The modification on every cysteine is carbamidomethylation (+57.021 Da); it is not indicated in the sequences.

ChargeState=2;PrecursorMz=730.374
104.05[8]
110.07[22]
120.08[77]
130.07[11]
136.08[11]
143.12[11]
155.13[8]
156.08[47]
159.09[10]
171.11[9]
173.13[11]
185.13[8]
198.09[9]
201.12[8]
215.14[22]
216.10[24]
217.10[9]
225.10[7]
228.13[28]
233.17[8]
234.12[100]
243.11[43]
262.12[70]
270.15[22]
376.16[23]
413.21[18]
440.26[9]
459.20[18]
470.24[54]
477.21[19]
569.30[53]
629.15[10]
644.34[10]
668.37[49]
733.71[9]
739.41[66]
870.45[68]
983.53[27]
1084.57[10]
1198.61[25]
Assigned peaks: 234.12 [a2]; 120.08 [imm. F]; 262.12 [b2]; 870.45 [y9]; 739.41 [y8]; 470.24 [y5]; 569.30 [y6]; 668.37 [y7]; 156.08 [y1]; 243.11 [y2]; 228.13 [int(GGL)]; 983.53 [y10]; 1198.61 [y12]; 216.10 [int(NT)]; 376.16 [b3]; 110.07 [imm. H]; 215.14 [int(TL)]; 477.21 [b4]; 459.20 [b4-H2O]; 413.21 [y4]; 143.12 [int(AV-CO)]; 173.13 [int(LS-CO)]; 1084.57 [y11]; 198.09 [int(NT-H2O)]; 171.11 [int(AV)]; 201.12 [int(LS)]; 104.05 [imm. M]; 225.10 [y2-H2O]
Peptide candidates: {"NFNTLMAVVGGLSH": "secure, 99%"}
PTMs: none | Cleavages seen: 11 of 13 | Measured neutral mass: 1458.733 Da | Residues whose order the peaks leave open: N1-F2, G11-L12

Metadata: Organism(s): Homo sapiens. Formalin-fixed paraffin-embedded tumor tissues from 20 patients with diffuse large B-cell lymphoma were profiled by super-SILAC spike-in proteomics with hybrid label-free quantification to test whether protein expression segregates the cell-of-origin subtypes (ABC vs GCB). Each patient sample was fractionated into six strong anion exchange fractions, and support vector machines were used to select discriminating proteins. Sample conditions: material: formalin-fixed paraffin-embedded tumor tissue; clinical group: diffuse large B-cell lymphoma; mixed: patient tumor and super-SILAC cell line standard; extract: tryptic peptides, strong anion exchange fractionation. Precursors were fragmented using HCD.